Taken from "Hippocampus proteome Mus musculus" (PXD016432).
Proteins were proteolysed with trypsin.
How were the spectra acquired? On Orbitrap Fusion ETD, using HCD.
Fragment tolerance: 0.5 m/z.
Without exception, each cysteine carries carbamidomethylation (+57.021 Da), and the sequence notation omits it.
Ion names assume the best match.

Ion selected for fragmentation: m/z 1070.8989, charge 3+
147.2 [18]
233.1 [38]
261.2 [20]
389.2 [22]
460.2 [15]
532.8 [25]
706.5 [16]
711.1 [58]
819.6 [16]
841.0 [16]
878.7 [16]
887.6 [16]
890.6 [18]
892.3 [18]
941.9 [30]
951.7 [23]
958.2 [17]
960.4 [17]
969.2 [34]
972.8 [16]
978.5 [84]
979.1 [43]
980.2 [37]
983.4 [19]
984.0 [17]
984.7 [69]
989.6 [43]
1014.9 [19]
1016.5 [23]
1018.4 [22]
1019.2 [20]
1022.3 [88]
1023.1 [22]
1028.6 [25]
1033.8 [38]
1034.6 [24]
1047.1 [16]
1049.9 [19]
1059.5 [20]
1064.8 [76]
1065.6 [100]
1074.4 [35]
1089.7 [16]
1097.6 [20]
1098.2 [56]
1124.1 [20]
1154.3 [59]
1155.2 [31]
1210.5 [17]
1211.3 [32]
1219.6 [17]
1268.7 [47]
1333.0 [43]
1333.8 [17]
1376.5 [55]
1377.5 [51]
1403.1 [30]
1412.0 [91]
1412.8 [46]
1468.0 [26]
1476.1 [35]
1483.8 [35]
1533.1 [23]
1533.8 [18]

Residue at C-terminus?
Lysine, K.

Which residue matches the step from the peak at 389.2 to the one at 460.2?
Delta = 71.0; match: alanine (A) (residue mass 71.0).

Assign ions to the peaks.
y1 at 147.2, a2 at 233.1, b2 at 261.2, b3 at 389.2, b4 at 460.2, y9 2+ at 532.8, b12 2+ at 706.5, y12 2+ at 711.1, y8-H2O at 890.6, b24 3+ at 951.7, y16 2+ at 969.2, b25 3+ or a9 at 989.6, y26 3+ or b26 3+ at 1022.3, y17 2+ at 1033.8, y9 at 1064.8, b18 2+ at 1074.4, y18 2+ at 1097.6, y19 2+ at 1154.3, y20 2+ at 1210.5, y22 2+ at 1333.0, y23 2+ at 1376.5, y24 2+ at 1412.0, y25 2+ at 1476.1, b26 2+ at 1533.1

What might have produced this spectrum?
FLQASEDLLKEHYTDLKDRPFFTGLVK
Est. probability: 99%
Close rivals: -

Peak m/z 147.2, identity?
m/z 147.2 represents y1, namely the last residue (K), charge 1+.

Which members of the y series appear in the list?
y1, y9, y12, y16, y17, y18, y19, y20, y22, y23, y24 and y25.